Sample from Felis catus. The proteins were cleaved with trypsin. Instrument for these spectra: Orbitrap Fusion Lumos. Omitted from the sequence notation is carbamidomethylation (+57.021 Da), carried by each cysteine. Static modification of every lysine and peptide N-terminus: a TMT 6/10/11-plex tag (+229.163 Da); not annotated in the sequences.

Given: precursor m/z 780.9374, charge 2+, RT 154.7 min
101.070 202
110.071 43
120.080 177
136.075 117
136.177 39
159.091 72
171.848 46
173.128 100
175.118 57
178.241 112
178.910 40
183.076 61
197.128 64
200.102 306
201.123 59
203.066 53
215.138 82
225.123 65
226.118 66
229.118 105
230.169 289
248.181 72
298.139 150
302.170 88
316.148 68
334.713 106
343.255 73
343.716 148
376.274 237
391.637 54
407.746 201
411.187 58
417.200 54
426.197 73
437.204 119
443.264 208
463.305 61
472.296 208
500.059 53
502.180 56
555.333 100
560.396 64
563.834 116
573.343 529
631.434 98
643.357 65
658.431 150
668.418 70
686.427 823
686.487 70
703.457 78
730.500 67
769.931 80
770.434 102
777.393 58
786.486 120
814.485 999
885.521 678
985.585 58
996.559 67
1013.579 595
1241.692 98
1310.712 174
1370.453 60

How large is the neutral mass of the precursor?
The expression (m/z − 1.00728) × 2 evaluates to 1559.860 Da.

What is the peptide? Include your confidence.
LETIQAQLDSLT (confidence 99%)

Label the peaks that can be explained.
  101.070 imm(Q)
  173.128 int(SL-CO)
  200.102 int(QA)
  201.123 int(SL)
  203.066 int(DS)
  215.138 y2-H2O
  229.118 int(LD)
  230.169 whole tag
  298.139 int(LDS-H2O)
  302.170 y3-H2O
  316.148 int(LDS)
  343.255 b1
  417.200 y4-H2O
  472.296 b2
  555.333 b3-H2O
  573.343 b3
  658.431 a4
  668.418 b4-H2O
  686.427 b4
  786.486 a5
  814.485 b5
  885.521 b6
  985.585 a7
  996.559 b7-NH3
  1013.579 b7
  1241.692 b9
  1310.712 b10-H2O

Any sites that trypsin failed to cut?
Count: 0.

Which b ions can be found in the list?
b1, b2, b3, b4, b5, b6, b7 and b9.